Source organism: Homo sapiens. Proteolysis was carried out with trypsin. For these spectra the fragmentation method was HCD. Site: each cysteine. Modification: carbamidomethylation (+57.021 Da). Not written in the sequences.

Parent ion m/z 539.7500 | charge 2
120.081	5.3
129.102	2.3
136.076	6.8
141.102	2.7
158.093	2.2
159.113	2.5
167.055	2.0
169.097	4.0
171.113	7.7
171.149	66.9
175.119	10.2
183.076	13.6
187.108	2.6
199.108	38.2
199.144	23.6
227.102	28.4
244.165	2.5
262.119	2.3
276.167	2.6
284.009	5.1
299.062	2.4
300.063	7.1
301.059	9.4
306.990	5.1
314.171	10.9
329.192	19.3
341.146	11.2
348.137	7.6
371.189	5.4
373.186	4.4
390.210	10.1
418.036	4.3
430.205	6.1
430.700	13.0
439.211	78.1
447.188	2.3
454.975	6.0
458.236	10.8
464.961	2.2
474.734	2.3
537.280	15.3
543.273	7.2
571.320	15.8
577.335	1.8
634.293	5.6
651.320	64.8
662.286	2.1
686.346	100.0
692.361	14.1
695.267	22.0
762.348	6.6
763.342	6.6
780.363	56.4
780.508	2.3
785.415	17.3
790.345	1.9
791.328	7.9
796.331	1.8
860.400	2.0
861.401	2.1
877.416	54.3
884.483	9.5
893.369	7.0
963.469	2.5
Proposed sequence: [Carbamyl]-SAPENFNTR (prob. 0.99)
Modified residues: carbamylation on the N-terminus
Theoretical neutral mass: 1077.4839 Da
Precursor error: +1.4 ppm
Bond coverage: 8 of 8
Protein match: Glypican-6 (GPC6, Q9Y625)
Organism: Homo sapiens
Observed mass: 1077.485 Da
Assignments: 120.081: imm F; 158.093: y1-NH3; 175.119: y1; 276.167: y2; 341.146: int. PEN; 373.186: y3-NH3; 390.210: y3; 430.205: y7-H2O^2; 430.700: y7-NH3^2; 439.211: y7^2; 474.734: y8^2; 537.280: y4; 634.293: y5-NH3; 651.320: y5; 762.348: y6-H2O; 763.342: y6-NH3; 780.363: y6; 877.416: y7